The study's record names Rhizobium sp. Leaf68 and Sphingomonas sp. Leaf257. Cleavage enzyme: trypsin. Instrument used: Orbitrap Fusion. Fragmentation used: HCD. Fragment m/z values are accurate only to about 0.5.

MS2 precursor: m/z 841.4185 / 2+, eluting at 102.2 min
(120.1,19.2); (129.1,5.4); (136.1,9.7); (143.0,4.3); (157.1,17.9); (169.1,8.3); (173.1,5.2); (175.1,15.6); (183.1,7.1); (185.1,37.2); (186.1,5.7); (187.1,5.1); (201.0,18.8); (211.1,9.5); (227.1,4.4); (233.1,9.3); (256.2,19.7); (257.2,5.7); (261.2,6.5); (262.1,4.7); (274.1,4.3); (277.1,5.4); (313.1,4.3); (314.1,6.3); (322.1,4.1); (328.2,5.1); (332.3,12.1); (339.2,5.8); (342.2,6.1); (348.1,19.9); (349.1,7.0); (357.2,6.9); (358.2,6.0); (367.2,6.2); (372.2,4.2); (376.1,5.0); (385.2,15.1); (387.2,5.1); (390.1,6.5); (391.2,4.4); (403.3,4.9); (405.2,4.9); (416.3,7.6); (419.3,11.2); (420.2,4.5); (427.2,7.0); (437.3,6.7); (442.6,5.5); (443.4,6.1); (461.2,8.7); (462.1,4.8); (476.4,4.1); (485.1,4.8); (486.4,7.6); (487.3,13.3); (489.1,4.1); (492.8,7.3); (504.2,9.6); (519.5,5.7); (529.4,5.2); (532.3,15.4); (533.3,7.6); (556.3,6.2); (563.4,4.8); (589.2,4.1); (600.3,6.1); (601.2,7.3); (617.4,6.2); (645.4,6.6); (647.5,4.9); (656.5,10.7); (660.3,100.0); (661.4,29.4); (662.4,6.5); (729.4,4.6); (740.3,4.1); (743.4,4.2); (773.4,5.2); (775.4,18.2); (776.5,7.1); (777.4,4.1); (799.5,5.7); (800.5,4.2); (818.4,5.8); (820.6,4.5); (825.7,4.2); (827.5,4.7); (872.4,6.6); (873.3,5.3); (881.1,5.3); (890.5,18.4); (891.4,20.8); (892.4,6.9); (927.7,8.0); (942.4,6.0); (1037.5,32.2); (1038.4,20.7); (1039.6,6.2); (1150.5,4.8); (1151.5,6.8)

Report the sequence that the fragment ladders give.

At charge 2+, a precursor m/z of 841.4185 gives a neutral mass of 1680.822 Da.

Reading the y ions from the C-terminus, with water plus a proton (19.018) as the start:
y1 175.1: +156.1 = R
y2 274.1: +99.0 = V
y3 405.2: +131.1 = M
y5 563.4: +158.2 = a gap that fits A + S, or G + T (order open)
y6 660.3: +96.9 = P
y7 775.4: +115.1 = D
y8 890.5: +115.1 = D
y9 1037.5: +147.0 = F
y10 1150.5: +113.0 = L/I
The whole peptide (MH+) lies 531.3 above the last y ion, matching a gap of unknown composition

Here is the b series, read from the N-terminus and starting from a proton (1.007):
b2 185.1: +184.1 = a gap that fits A + L/I, or P + S (order open)
b3 256.2: +71.1 = A
b4 385.2: +129.0 = E
b5 532.3: +147.1 = F
b6 645.4: +113.1 = L/I

From these steps alone: <184.1>AEFLFDDP<158.2>MVR. L = Leu or Ile.

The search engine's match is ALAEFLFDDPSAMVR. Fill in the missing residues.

- AL: calculated 184.121, observed 184.1
- SA: calculated 158.069, observed 158.2
The whole peptide comes to 1680.818 Da, against 1680.822 measured.

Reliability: 99%
Ion assignments: {"immonium F": 120.1, "a2 or y1-H2O": 157.1, "y1": 175.1, "b2": 185.1, "b3": 256.2, "y2": 274.1, "a4": 357.2, "b4-H2O": 367.2, "b4": 385.2, "y3-H2O": 387.2, "y3": 405.2, "b5": 532.3, "y5": 563.4, "a6": 617.4, "b6": 645.4, "y6": 660.3, "y6 isotope": 661.4, "y7": 775.4, "y7 isotope": 776.5, "y8-H2O": 872.4, "y8": 890.5, "y9": 1037.5, "y9 isotope": 1038.4, "y10": 1150.5}